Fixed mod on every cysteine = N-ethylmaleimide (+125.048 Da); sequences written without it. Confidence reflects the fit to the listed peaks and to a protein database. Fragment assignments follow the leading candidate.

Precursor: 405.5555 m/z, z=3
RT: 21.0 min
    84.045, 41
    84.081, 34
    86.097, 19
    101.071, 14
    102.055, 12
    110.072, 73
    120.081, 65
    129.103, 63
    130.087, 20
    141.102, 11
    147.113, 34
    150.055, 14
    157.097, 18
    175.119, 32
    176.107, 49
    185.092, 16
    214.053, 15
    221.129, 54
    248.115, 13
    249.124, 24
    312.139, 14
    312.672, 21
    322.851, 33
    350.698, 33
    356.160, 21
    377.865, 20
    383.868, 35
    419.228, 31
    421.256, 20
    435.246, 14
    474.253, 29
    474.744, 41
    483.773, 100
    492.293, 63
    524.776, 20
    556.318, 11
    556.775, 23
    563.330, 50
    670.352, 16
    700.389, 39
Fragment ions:
147.113 y1 +K
670.352 y6
435.246 y8²⁺ +AK
483.773 y9²⁺ +P
322.851 y9³⁺
249.124 b2 +FT
129.103 y1-H2O
130.087 y1-NH3
221.129 a2
84.045 E-H2O immonium
84.081 K-NH3 immonium
102.055 E immonium
110.072 H immonium
120.081 F immonium
Peptide matches:
1. FTPAKHEASVK [high]
Modified residues: none
Monoisotopic mass: 1213.6455 Da
Matched intensity: 46%
Cleavages seen: 4 of 10
From protein: 1-Acylglycerol-3-phosphate O-acyltransferase 3, isoform E (Agpat3, D5AEK7)
Location: 193-203
Taxon: Drosophila melanogaster
Order not shown by the fragments: F1-T2, A4-K5, H6-V10

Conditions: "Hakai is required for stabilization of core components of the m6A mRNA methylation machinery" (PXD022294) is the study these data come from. The sample under study is from Drosophila melanogaster. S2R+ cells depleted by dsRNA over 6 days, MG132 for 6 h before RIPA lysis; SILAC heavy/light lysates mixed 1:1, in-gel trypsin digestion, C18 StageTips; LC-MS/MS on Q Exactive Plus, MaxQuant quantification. Recorded for this sample: strain: S2R+; material: cells; genotype: control knockdown (lacZ dsRNA). Proteins were proteolysed with trypsin. The fragmentation method was HCD, and the measurements were made on Q Exactive Plus.